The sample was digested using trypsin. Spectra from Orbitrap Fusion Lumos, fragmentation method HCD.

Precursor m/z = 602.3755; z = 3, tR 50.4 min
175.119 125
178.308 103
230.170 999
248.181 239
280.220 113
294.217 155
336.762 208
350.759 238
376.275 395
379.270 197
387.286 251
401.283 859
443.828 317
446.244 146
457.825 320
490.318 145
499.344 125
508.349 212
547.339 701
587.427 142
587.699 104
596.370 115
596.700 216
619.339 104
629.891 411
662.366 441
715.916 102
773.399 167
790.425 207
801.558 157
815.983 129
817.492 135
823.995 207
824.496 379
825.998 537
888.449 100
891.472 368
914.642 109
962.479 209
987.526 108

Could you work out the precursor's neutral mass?
By the relation M = (m/z − 1.00728) × 3, M is 1804.105 Da.

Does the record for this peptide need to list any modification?
Yes. Mods: a TMT 6/10/11-plex tag on the N-terminus, a TMT 6/10/11-plex tag on K1 and a TMT 6/10/11-plex tag on K10.

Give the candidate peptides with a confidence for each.
(+229.16)-K(+229.16)LTITQDGNK(+229.16), probability 0.99

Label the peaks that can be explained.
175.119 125 ?
178.308 103 ?
230.170 999 tag ion
248.181 239 ?
280.220 113 ?
294.217 155 b1^2+
336.762 208 ?
350.759 238 b2^2+
376.275 395 y1
379.270 197 ?
387.286 251 ?
401.283 859 b3^2+
443.828 317 ?
446.244 146 y6^2+
457.825 320 b4^2+
490.318 145 y2
499.344 125 b5-H2O^2+
508.349 212 b5^2+
547.339 701 y3
587.427 142 b1
587.699 104 ?
596.370 115 parent-H2O^3+
596.700 216 parent-NH3^3+
619.339 104 ?
629.891 411 b7^2+
662.366 441 y4
715.916 102 ?
773.399 167 y5-NH3
790.425 207 y5
801.558 157 b3
815.983 129 ?
817.492 135 ?
823.995 207 ?
824.496 379 ?
825.998 537 ?
888.449 100 ?
891.472 368 y6
914.642 109 b4
962.479 209 ?
987.526 108 y7-NH3